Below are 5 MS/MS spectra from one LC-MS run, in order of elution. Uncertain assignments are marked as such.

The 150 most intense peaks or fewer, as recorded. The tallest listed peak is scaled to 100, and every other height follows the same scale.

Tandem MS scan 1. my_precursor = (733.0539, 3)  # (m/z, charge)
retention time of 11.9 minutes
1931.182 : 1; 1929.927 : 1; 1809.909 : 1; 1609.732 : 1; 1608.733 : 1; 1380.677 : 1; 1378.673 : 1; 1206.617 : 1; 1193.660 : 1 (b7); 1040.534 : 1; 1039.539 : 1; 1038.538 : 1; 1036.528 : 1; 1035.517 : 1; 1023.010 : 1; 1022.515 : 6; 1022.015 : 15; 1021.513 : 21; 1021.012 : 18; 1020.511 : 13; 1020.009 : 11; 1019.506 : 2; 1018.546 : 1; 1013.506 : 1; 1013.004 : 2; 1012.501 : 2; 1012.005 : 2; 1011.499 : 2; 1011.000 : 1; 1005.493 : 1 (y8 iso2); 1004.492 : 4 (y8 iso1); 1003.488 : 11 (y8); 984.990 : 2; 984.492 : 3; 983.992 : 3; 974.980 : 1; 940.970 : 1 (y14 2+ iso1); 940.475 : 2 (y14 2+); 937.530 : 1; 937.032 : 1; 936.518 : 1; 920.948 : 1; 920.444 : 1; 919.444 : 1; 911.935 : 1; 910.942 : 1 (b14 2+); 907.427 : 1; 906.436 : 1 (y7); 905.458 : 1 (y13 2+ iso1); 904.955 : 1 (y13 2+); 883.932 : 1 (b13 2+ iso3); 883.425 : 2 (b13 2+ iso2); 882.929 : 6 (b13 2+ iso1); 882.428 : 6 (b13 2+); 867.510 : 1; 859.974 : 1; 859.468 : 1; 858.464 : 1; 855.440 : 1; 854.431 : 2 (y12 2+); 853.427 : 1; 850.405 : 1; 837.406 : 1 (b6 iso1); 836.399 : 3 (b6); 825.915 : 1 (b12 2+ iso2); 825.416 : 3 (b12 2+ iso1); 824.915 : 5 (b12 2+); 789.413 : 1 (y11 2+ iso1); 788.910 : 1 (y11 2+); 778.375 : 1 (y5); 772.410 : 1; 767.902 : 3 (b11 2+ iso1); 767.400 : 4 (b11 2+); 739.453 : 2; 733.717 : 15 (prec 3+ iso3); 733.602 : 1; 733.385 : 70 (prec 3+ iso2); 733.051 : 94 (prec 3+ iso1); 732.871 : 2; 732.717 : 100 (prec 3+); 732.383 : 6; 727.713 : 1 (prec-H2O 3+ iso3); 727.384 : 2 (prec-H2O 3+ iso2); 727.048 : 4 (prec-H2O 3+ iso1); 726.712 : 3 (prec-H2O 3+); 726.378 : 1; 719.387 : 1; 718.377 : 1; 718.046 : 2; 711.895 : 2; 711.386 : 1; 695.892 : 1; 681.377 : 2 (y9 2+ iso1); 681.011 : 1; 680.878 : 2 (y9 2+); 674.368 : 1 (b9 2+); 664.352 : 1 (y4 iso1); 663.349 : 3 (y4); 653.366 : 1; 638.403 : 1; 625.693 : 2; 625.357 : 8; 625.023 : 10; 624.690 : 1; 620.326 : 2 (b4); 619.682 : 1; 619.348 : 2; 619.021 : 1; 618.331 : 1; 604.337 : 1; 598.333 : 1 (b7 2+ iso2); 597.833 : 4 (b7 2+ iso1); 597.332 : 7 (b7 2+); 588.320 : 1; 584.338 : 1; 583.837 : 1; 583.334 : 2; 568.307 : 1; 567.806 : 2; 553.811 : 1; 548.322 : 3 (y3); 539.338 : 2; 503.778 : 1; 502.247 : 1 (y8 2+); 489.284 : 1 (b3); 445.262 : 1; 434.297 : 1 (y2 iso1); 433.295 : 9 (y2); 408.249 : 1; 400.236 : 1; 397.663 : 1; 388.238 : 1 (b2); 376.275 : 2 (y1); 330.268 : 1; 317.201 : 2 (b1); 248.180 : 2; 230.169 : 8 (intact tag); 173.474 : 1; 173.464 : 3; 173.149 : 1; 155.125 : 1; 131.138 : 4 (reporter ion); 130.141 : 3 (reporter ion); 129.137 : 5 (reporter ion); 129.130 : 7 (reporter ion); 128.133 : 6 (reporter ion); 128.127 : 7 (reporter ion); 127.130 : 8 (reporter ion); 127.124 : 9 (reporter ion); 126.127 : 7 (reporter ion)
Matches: {"[TMT6plex]-SATMSEK[TMT6plex]PGADDDGK[TMT6plex] via the M+1 peak": "99%"}

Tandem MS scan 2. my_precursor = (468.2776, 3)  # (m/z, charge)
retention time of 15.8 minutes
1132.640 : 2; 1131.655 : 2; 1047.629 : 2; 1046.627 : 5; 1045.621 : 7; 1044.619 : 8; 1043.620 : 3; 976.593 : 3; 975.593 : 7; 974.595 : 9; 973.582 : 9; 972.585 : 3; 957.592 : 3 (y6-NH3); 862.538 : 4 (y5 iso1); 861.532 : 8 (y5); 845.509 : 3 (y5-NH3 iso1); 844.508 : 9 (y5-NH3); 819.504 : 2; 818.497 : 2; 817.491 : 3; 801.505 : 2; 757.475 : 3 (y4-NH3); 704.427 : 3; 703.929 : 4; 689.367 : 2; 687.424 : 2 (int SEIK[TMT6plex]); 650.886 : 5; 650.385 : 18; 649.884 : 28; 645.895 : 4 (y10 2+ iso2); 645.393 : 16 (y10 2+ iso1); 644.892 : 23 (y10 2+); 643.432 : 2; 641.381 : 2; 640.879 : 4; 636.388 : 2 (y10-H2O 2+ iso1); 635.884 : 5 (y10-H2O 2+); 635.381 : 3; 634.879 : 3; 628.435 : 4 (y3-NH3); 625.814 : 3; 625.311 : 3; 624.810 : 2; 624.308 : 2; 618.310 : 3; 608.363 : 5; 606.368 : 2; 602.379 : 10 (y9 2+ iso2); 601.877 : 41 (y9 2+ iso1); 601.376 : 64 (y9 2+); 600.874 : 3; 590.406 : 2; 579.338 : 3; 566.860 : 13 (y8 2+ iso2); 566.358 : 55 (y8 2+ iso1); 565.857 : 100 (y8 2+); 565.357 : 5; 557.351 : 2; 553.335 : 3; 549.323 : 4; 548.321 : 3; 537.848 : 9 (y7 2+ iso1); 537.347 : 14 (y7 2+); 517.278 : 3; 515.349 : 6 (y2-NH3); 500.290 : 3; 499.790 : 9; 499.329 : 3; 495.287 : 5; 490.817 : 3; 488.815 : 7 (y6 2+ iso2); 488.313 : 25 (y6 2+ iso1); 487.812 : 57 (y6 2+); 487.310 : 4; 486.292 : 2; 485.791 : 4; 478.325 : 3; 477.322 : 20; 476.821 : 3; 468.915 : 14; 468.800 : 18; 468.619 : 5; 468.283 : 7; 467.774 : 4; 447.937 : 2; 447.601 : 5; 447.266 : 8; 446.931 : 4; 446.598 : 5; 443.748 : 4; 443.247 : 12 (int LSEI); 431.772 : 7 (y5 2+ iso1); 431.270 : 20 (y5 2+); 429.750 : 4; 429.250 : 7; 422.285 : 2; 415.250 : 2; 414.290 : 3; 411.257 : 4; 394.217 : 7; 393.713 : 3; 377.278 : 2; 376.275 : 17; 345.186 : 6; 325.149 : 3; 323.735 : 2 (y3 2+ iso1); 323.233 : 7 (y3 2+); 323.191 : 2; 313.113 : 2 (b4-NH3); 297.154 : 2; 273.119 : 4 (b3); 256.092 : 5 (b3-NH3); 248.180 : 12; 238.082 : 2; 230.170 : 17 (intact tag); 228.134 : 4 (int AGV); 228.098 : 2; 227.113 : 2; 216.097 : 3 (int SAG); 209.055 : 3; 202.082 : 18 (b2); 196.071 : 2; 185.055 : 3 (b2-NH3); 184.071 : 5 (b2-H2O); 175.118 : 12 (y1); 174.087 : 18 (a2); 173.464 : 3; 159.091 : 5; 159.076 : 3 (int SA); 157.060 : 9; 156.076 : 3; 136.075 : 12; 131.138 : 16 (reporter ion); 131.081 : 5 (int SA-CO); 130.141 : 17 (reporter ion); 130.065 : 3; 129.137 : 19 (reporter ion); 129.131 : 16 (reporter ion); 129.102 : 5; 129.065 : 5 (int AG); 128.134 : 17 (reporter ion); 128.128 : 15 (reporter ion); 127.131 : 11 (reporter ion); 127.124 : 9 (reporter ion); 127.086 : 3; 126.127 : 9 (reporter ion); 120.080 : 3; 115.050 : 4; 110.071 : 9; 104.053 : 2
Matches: {"NSAGVLSEIK[TMT6plex]R": "99%"}

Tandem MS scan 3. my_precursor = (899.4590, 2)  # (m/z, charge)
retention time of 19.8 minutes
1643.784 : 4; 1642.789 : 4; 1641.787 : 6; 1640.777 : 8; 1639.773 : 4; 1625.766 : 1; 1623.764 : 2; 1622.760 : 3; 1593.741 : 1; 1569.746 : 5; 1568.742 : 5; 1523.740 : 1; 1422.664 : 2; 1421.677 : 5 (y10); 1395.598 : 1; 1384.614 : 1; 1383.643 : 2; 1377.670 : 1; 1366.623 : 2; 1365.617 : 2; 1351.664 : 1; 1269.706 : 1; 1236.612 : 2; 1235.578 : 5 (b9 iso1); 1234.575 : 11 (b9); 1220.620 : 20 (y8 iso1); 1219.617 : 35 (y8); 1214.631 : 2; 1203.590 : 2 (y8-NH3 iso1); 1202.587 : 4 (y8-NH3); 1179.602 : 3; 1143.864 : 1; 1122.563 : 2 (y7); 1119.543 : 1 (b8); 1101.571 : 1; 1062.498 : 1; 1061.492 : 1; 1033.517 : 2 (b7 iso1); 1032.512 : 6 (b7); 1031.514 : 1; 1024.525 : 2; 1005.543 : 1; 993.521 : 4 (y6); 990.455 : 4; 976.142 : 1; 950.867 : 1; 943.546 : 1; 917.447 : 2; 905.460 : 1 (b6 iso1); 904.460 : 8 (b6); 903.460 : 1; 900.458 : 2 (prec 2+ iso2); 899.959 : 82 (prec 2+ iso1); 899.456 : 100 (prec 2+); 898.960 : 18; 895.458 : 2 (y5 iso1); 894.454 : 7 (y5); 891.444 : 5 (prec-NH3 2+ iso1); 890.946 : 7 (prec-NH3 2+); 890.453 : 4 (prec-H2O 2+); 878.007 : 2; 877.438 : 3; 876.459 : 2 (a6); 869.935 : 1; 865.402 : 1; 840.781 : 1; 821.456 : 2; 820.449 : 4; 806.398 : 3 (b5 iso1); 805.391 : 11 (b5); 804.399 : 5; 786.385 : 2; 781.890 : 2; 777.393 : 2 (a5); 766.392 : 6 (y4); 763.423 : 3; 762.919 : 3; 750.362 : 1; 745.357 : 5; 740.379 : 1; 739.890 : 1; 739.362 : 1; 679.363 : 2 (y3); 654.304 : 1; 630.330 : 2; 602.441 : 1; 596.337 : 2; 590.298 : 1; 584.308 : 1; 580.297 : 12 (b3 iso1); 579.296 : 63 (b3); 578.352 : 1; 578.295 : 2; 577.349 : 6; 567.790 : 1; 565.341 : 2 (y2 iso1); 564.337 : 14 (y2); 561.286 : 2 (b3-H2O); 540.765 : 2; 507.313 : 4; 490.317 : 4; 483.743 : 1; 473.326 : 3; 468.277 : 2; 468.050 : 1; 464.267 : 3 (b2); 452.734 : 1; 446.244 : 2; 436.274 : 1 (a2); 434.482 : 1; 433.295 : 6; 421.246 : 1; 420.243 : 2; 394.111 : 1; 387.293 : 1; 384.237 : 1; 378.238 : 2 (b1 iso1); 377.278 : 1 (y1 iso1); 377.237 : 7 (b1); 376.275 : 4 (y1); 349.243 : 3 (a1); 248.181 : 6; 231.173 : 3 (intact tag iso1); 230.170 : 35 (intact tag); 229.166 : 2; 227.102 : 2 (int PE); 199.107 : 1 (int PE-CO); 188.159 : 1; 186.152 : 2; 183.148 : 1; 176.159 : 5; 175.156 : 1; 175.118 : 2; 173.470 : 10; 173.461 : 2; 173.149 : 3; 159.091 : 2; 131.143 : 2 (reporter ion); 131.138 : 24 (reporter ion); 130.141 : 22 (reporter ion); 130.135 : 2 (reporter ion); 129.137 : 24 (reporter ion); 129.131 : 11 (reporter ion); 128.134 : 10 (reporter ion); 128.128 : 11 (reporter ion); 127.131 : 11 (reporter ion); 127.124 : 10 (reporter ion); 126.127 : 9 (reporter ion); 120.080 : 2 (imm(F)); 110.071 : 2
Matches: {"[TMT6plex]-FSDPEVQSDM[Carbamidomethyl]K[TMT6plex]": "75%"}

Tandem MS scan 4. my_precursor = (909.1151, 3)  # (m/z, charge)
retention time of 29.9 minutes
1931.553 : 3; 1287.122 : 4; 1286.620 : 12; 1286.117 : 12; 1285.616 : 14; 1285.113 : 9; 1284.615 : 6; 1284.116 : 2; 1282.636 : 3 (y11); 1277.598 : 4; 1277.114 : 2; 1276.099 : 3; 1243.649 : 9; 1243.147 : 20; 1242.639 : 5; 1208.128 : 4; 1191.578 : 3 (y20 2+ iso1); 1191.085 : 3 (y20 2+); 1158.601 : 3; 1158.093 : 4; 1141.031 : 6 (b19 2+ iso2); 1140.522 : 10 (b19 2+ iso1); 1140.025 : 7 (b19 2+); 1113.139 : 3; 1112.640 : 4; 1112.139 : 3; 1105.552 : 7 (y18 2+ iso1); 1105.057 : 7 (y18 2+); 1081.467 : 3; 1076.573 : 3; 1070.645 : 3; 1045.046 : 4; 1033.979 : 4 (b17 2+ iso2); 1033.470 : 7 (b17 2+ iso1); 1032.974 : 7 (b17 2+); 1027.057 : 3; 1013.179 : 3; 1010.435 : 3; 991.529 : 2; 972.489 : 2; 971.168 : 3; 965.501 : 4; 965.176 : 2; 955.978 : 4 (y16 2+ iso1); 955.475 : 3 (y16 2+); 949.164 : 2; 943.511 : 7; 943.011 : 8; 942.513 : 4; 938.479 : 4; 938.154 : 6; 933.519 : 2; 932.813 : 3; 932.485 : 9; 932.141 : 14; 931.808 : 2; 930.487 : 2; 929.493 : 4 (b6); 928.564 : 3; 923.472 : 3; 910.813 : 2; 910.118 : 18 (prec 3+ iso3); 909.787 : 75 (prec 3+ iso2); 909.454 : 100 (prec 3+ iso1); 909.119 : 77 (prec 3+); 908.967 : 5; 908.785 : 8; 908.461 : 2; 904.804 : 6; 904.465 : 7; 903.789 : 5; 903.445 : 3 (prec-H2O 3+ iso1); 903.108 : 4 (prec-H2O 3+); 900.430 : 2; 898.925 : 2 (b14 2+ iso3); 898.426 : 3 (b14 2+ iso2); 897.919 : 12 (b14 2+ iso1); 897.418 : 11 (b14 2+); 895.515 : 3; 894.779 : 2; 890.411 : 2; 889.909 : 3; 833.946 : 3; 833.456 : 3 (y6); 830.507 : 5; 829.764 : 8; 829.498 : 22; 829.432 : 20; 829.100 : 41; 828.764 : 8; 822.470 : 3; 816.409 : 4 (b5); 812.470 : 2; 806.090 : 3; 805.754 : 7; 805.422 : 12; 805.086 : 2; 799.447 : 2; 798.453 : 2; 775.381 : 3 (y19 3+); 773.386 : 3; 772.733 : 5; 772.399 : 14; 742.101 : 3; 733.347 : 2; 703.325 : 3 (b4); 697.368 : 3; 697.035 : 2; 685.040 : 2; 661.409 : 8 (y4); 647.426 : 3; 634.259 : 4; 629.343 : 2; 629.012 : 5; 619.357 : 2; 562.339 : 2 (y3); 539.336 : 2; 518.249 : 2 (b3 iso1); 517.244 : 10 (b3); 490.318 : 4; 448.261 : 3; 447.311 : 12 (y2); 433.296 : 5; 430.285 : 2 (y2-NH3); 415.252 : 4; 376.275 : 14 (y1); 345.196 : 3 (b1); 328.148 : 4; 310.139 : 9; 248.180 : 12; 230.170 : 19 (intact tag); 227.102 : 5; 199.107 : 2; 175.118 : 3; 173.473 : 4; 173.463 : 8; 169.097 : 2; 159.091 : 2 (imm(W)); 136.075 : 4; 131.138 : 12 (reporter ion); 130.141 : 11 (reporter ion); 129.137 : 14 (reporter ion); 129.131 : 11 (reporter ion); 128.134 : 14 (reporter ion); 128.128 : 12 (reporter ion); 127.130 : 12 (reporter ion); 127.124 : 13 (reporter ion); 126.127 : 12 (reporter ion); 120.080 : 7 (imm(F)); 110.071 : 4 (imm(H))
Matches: {"[TMT6plex]-DGDWILFTHEGGVDVGDVDAK[TMT6plex] and a sodium ion in place of a proton (+21.982 Da), position not fixed by the fragments": "90%"}

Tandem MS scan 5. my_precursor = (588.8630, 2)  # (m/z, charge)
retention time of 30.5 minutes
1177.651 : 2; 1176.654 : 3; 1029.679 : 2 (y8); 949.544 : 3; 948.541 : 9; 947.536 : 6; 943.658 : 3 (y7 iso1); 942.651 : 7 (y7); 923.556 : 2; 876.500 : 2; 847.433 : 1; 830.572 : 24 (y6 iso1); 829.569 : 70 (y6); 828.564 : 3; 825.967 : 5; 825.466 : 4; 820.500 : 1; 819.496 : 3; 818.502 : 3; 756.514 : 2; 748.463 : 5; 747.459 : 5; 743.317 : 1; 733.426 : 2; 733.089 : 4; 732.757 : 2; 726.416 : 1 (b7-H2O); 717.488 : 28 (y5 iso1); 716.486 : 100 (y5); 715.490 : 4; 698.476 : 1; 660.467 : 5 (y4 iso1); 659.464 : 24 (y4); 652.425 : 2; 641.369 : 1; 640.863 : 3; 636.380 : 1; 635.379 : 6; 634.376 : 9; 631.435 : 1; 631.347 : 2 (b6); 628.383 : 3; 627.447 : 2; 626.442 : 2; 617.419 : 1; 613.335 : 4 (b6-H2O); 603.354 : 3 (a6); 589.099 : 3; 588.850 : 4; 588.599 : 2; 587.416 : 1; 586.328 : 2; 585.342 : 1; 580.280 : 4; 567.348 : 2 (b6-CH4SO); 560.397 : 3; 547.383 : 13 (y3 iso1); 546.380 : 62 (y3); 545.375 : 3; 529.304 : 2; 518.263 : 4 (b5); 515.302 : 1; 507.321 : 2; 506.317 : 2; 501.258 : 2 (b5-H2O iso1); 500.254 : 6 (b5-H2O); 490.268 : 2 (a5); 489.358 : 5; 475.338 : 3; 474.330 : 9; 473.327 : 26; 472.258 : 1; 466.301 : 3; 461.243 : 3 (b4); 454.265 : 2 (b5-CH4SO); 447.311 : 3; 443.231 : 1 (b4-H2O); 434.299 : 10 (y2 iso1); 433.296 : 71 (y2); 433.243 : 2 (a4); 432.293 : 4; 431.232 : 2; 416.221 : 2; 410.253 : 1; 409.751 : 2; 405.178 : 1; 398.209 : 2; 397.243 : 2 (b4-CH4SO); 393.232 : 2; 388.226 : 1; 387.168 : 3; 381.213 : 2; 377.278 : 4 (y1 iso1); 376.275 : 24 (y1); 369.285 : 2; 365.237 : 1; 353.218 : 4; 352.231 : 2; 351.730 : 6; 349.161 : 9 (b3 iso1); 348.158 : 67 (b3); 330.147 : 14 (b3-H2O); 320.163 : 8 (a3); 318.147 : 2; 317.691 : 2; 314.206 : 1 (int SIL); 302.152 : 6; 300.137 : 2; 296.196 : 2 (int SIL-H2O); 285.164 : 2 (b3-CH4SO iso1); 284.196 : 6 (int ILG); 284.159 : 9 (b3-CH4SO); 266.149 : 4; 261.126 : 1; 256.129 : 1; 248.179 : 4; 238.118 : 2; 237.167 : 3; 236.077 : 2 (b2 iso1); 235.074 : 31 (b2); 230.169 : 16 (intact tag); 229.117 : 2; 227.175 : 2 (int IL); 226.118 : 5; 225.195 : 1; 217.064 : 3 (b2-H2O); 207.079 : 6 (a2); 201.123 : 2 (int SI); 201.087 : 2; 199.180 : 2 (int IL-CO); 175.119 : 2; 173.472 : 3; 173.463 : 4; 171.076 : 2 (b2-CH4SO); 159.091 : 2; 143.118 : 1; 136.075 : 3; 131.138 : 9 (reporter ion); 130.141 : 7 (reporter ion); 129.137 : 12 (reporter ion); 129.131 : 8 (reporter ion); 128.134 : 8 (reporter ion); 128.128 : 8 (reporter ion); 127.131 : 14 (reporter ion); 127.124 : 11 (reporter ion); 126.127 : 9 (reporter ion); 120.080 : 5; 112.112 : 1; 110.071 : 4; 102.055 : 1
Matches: {"M[Oxidation]SILGLLGK[TMT6plex]": "99%"}

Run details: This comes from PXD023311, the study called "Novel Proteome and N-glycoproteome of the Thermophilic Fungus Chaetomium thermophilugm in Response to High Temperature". The sample was taken from Thermochaetoides thermophila. Sample conditions: strain: CGMCC 3.17990; material: mycelium; medium: CCM medium; time: 3 days growth; temperature: 30, 50 and 55 °C mixed in one TMT set; fraction: 6. The proteins had been digested by trypsin. Acquisition: HCD on Q Exactive Plus.